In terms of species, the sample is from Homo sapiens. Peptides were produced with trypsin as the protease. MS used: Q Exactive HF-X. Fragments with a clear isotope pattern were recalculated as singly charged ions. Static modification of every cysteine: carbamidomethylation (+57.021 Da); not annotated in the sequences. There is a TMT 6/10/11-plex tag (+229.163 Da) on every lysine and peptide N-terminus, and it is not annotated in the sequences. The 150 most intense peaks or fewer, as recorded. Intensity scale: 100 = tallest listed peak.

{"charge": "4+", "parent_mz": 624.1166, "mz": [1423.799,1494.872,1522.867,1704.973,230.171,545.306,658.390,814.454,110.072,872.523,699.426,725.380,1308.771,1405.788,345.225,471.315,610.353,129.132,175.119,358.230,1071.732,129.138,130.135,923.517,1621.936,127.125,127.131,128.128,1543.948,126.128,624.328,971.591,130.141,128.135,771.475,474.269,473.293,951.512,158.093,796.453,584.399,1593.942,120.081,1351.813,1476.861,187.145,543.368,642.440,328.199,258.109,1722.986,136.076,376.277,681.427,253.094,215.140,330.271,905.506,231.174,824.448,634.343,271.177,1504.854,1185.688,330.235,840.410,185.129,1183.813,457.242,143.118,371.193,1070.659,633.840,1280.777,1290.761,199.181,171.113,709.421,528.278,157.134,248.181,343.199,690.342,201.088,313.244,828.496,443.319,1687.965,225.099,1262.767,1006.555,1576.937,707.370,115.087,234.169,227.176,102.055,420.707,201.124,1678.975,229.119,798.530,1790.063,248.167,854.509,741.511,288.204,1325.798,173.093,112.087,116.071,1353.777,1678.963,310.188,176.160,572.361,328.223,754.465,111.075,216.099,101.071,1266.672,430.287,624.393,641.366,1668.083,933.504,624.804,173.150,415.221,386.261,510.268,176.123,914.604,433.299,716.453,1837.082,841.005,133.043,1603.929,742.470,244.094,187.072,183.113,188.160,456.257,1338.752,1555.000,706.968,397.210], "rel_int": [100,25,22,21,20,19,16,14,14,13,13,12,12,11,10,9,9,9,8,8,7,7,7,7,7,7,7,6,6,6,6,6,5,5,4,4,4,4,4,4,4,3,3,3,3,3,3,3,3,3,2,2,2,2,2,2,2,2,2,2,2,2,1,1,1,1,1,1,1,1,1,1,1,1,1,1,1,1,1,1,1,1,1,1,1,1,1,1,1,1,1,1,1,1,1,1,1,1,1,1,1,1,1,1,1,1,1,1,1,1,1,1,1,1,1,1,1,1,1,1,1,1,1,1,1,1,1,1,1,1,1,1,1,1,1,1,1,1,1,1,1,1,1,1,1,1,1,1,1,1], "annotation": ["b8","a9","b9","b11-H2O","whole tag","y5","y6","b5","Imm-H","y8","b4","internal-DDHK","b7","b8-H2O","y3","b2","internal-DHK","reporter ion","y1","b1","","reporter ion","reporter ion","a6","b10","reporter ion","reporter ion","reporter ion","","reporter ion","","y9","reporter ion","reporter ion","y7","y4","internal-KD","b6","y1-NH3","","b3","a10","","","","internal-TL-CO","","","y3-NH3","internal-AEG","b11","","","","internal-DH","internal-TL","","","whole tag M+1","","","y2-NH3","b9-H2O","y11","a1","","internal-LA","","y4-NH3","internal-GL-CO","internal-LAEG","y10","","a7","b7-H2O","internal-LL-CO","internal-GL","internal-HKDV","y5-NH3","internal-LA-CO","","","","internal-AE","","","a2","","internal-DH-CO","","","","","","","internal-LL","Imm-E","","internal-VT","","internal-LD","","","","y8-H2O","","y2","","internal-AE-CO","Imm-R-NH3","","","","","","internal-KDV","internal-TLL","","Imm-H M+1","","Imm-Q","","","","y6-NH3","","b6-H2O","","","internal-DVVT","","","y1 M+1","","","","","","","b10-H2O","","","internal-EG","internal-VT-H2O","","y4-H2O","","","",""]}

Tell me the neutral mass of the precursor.
2492.437 Da [(m/z − 1.00728) × 4].

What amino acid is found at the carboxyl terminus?
It is arginine (R).

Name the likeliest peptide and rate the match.
QLLDDHKDVVTLLAEGLR, very strong, 99%

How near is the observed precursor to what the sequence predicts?
Using the theoretical m/z of 624.1165, one obtains an error of +0.2 ppm.

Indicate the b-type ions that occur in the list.
b1, b2, b3, b4, b5, b6, b7, b8, b9, b10 and b11.

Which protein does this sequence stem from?
Branched-chain alpha-ketoacid dehydrogenase kinase (BCKDK, O14874), residues 157 to 174.

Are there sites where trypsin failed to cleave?
The sequence shows 1: after K7.